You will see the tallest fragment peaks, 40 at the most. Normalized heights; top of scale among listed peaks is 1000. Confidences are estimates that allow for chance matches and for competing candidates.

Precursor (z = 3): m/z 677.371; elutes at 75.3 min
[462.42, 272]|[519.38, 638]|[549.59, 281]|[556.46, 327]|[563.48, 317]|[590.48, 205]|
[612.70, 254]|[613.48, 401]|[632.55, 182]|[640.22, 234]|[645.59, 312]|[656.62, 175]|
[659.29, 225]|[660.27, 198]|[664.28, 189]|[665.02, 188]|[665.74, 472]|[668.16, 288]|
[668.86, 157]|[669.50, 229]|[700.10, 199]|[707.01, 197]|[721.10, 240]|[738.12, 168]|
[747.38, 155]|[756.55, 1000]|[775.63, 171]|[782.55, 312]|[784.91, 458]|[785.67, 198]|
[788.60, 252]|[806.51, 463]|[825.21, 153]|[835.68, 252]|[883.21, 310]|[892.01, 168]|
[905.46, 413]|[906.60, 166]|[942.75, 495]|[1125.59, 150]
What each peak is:
  462.42 y4
  519.38 y5
  590.48 y6
  806.51 y8
  905.46 y9
  738.12 y14 2+
  556.46 b5
  669.50 b6
  782.55 b7
  1125.59 b10
  563.48 b10 2+
  721.10 b13 2+
  756.55 b14 2+
  784.91 b15 2+
  835.68 b16 2+
  892.01 b17 2+
  942.75 b18 2+
  883.21 b17-H2O 2+
  906.60 y9 isotope
Candidate sequences:
* DKNVVLIDDIVDTAGTITK [99%]
Mods: none | Molecular formula: C88H152N22O32 | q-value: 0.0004

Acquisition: Taxon: Bacteroides thetaiotaomicron. Experimental condition: strain: 3731. Cleavage enzyme: trypsin. Instrument: LTQ Orbitrap Classic, CID. The fragment scans are low resolution (about ±0.5 m/z).